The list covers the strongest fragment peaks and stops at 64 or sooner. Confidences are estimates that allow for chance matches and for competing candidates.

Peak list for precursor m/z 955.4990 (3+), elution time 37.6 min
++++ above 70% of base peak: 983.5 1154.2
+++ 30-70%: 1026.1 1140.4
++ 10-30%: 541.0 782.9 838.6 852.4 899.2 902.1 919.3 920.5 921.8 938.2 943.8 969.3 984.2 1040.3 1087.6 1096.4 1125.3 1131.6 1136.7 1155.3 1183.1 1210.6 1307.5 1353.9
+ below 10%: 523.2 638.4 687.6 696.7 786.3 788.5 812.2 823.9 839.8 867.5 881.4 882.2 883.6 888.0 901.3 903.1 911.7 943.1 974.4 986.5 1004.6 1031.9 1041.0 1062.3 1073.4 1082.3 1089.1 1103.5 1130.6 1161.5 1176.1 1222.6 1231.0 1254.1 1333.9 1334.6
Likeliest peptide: unassigned

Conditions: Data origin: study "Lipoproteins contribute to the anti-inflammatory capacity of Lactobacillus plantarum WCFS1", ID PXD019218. The sample was obtained from Lactiplantibacillus plantarum WCFS1. Culture supernatant proteins TCA-precipitated, SDS-PAGE, five gel slices per sample, in-gel trypsin digestion, C18 cleanup, nanoLC (EASY-nLC) on LTQ Orbitrap XL, label-free quantitation. Experimental condition: strain: WCFS1; material: culture supernatant proteins; medium: chemically defined medium; extract: TCA precipitation, SDS-PAGE gel slices; genotype: lgt deletion mutant; fraction: gel slice 5. For digestion, trypsin was used. Ions fragmented via CID. Fragment m/z values are accurate only to about 0.5.